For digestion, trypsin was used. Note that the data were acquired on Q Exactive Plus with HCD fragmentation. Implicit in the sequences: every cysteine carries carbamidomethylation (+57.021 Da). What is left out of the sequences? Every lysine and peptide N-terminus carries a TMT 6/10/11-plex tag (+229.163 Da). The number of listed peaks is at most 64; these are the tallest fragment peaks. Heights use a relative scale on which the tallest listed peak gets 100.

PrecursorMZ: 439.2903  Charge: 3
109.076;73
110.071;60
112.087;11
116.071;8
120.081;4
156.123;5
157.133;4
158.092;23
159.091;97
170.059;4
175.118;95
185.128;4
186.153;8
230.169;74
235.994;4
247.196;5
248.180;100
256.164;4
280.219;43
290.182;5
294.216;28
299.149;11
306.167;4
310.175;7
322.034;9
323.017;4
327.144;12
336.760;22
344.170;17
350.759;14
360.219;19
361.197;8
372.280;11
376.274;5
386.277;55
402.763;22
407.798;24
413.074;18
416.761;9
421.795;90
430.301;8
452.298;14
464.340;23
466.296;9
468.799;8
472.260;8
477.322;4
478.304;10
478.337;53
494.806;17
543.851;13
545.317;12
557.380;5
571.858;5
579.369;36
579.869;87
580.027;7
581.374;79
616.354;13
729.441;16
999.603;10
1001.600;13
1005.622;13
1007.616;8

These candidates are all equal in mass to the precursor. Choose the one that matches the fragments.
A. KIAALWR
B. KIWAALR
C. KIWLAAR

Option A. Compare the matched b and y ions: 10 for A, 5 for B and 5 for C.

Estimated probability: 0.99
Marked peaks: 112.087 (imm R-NH3) | 158.092 (y1-NH3) | 159.091 (imm W) | 175.118 (y1) | 230.169 (intact tag) | 256.164 (IAA internal) | 294.216 (b1 2+) | 344.170 (y2-NH3) | 350.759 (b2 2+) | 361.197 (y2) | 386.277 (b3 2+) | 421.795 (b4 2+) | 478.337 (b5 2+) | 545.317 (y4) | 616.354 (y5) | 729.441 (y6)